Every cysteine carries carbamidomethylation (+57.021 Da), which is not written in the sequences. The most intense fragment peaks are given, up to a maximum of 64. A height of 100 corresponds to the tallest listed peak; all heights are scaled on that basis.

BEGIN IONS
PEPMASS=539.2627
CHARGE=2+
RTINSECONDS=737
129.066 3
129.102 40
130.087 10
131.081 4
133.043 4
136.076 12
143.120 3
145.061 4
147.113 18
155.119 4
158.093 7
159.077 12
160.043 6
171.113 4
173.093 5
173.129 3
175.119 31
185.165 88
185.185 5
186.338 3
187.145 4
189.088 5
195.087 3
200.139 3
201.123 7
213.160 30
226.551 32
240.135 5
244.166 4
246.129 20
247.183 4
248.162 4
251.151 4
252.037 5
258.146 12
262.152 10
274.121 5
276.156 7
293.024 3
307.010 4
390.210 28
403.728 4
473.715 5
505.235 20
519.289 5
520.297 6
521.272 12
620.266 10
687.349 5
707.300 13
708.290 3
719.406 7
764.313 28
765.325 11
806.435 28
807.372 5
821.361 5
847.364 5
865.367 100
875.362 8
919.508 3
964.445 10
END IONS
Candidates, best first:
  LVTGSDDGSAR (high)
Mods: none; Chemical formula: C42H72N14O19; Mass error: +1.0 ppm; Matched intensity: 55%; Bonds covered: 8 of 10; Stretches of unproven order: G8-A10
Assigned peaks: y9 at 865.367 | a2 at 185.165 | y1 at 175.119 | b2 at 213.160 | y8 at 764.313 | y4 at 390.210 | y5 at 505.235 | y7 at 707.300 | int TG at 159.077 | int VTG at 258.146 | y10 at 964.445 | y6 at 620.266 | int VT at 201.123 | y1-NH3 at 158.093 | y10-H2O^2 at 473.715 | int VTG-H2O at 240.135 | y9-H2O at 847.364 | int TG-CO at 131.081 | int GS at 145.061 | int VT-CO at 173.129

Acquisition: Sample species: Fomitopsis pinicola. Protein digestion was performed with trypsin. Instrument used: Orbitrap Exploris 480.